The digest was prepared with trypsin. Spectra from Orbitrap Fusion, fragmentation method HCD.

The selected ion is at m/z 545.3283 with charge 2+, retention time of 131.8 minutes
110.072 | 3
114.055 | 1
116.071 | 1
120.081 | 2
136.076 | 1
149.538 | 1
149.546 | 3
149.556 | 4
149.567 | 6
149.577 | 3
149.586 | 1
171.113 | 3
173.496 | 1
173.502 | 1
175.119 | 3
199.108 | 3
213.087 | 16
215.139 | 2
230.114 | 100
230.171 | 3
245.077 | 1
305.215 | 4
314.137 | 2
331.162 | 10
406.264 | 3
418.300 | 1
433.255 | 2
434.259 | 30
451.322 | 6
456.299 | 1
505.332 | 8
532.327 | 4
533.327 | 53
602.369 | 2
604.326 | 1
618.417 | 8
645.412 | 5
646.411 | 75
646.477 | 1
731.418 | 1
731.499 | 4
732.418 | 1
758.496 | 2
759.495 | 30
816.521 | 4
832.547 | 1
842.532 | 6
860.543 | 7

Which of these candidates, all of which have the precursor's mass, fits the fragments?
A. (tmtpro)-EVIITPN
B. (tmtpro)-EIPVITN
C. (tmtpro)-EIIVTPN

A. Matched b and y ions stand at 7 for A, 1 for B and 5 for C.

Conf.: fairly high
Peak labels: 171.113 internal TP-CO, 199.108 internal TP, 213.087 y2-NH3, 215.139 internal IT, 230.114 y2, 305.215 cleaved tag, 314.137 y3-NH3, 331.162 y3, 406.264 a1, 434.259 b1, 505.332 a2, 533.327 b2, 618.417 a3, 646.411 b3, 731.499 a4, 759.495 b4, 832.547 a5, 842.532 b5-H2O, 860.543 b5